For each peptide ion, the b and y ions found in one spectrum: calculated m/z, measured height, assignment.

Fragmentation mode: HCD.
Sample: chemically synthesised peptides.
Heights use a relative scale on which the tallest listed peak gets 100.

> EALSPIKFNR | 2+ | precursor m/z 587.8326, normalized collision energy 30
175.119 9 y1
201.087 29 b2
289.162 3 y2
314.171 15 b3
387.735 39 y6^2
401.203 7 b4
431.251 43 y7^2
436.230 12 y3
487.793 19 y8^2
523.311 13 y9^2
564.325 19 y4
677.409 10 y5
774.462 100 y6
861.494 48 y7
974.578 15 y8

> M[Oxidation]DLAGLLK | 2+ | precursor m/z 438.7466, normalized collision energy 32
147.113 62 y1
260.197 47 y2
263.070 41 b2
307.715 1 y6^2
373.281 9 y3
376.154 19 b3
430.302 50 y4
501.340 100 y5
504.212 4 b5
614.424 37 y6
617.296 3 b6
729.451 29 y7

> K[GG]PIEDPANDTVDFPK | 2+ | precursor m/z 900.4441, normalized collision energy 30
147.113 5 y1
244.166 82 y2
340.198 39 b2
391.234 39 y3
453.282 58 b3
506.261 21 y4
582.325 26 b4
598.283 6 b10^2
605.329 5 y5
697.352 68 b5
705.331 6 b12^2
706.377 22 y6
778.865 5 b13^2
779.375 27 y14^2
865.441 11 b7
1094.511 9 b9
1103.537 100 y10
1218.564 27 y11
1294.627 6 b11
1347.606 21 y12
1409.654 14 b12
1460.690 17 y13
1556.723 12 b13
1557.743 30 y14

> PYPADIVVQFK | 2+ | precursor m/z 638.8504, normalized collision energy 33
147.113 14 y1
261.123 59 b2
294.181 20 y2
358.176 2 b3
422.240 23 y3
508.792 72 y9^2
521.308 36 y4
590.324 11 y10^2
620.377 30 y5
657.324 2 b6
733.461 17 y6
756.393 2 b7
848.488 39 y7
919.525 31 y8
1016.578 100 y9
1179.641 5 y10

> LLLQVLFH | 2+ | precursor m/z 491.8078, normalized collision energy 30
156.077 47 y1
227.175 96 b2
303.145 60 y2
378.724 11 y6^2
416.229 31 y3
468.318 11 b4
515.298 46 y4
643.356 32 y5
756.440 100 y6
869.524 17 y7

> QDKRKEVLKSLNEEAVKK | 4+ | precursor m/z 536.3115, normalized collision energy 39
147.113 100 y1
223.160 4 y4^2
244.093 21 b2
264.648 3 b4^2
275.208 58 y2
287.682 1 y5^2
328.696 6 b5^2
374.276 15 y3
393.217 10 b6^2
404.907 5 b10^3
420.250 2 y11^3
442.602 6 b11^3
442.751 11 b7^2
445.313 32 y4
480.616 6 b12^3
499.293 26 b8^2
509.282 6 y9^2
523.630 6 b13^3
528.289 4 b4
563.341 20 b9^2
566.644 7 b14^3
573.330 3 y10^2
574.356 25 y5
591.019 3 y15^3
606.857 21 b10^2
629.872 4 y11^2
633.718 8 y16^3
656.384 7 b5
663.399 22 b11^2
672.060 6 y17^3
703.398 22 y6
720.420 8 b12^2
784.941 11 b13^2
785.426 15 b6
817.441 17 y7
849.463 14 b14^2
884.495 8 b7
884.981 13 b15^2
930.525 4 y8
934.515 4 b16^2
997.579 14 b8
998.563 7 b17^2
1017.557 10 y9